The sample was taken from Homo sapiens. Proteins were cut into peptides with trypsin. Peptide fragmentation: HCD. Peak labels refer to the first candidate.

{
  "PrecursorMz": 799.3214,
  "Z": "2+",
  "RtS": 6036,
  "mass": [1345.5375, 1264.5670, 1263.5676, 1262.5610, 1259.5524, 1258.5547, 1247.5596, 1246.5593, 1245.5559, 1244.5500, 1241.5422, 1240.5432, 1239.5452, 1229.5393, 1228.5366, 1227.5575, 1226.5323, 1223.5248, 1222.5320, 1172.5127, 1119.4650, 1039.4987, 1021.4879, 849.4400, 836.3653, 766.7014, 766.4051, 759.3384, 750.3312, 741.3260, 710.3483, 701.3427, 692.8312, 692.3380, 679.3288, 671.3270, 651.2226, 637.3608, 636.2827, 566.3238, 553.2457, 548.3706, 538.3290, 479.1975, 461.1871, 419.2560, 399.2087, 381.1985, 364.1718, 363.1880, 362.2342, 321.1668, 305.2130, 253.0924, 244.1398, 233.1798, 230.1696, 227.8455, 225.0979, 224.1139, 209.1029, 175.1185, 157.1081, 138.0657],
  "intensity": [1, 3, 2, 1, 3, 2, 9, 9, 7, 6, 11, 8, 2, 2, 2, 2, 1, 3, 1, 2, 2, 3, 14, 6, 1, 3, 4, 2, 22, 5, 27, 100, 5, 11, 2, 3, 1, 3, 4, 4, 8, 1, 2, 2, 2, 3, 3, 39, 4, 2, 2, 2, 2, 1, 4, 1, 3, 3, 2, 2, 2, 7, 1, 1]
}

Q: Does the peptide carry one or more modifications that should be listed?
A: Yes: a TMTpro tag on the N-terminus, phosphorylation on T6 and phosphorylation on S10.

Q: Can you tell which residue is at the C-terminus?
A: Arginine, i.e. R.

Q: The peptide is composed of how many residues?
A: 11 residues in total.

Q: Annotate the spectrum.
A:
- y1-H2O, 157.1081
- y1, 175.1185
- y2-H3PO4, 244.1398
- whole tag, 305.2130
- b1, 362.2342
- y3-H3PO4, 381.1985
- b2, 419.2560
- a3, 538.3290
- y5-H3PO4, 553.2457
- b3, 566.3238
- b4, 637.3608
- y5, 651.2226
- precursor-H3PO4^2, 750.3312
- b5, 766.4051
- b6-H3PO4, 849.4400
- b8-H3PO4, 1021.4879
- b8, 1119.4650

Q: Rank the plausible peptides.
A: [TMTpro]-GGFAET[Phospho]GDHS[Phospho]R - 99%

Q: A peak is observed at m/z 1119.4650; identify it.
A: That peak, m/z 1119.4650, is b8: the first 8 residues (GGFAETGD), charge 1+.

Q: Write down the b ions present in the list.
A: b1, b2, b3, b4, b5 and b8.

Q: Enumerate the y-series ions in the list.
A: y1 and y5.